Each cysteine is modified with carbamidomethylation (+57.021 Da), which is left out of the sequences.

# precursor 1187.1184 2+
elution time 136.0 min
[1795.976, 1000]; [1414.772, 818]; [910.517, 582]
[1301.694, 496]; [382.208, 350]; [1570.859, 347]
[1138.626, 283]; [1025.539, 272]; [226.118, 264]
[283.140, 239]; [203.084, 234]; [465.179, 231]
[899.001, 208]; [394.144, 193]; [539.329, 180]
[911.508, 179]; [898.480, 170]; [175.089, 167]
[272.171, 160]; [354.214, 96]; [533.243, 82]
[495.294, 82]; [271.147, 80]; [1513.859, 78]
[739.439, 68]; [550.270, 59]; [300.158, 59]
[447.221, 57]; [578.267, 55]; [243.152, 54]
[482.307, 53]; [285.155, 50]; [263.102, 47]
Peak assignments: y(2) (272.171) | y(4) (482.307) | y(5) (539.329) | y(7) (739.439) | y(9) (910.517) | y(10) (1025.539) | y(11) (1138.626) | y(12) (1301.694) | y(13) (1414.772) | y(14) (1513.859) | y(15) (1570.859) | y(17) (1795.976) | y(17) 2+ (898.480) | b(2) (203.084) | b(4) (465.179) | b(5) (578.267) | a(2) (175.089) | a(5) (550.270) | int(PQ) (226.118) | int(FD) (263.102) | int(PQG) (283.140) | int(QGV) (285.155) | int(PQGV) (382.208) | int(MFD) (394.144) | int(PQGVL) (495.294)
Peptide: AMFDLPQGVLYLDGNSLGPLPR
Confidence in the match: 99%
PTMs: none; Chemical formula: C108H169N27O31S; Theoretical neutral mass: 2372.2199 Da; Error: +1.0 ppm; Explained intensity: 89%; Bond coverage: 14 of 21; Organism: Ruegeria pomeroyi; Neutral mass: 2372.222 Da

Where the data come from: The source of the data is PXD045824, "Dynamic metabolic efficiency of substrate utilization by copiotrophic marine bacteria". Species listed for the study: Alteromonas macleodii and Ruegeria pomeroyi DSS-3. The sample: strain: DSS-3; material: cells; medium: acetate. Enzymatic digestion was performed using trypsin. The peptides were measured on Orbitrap Fusion.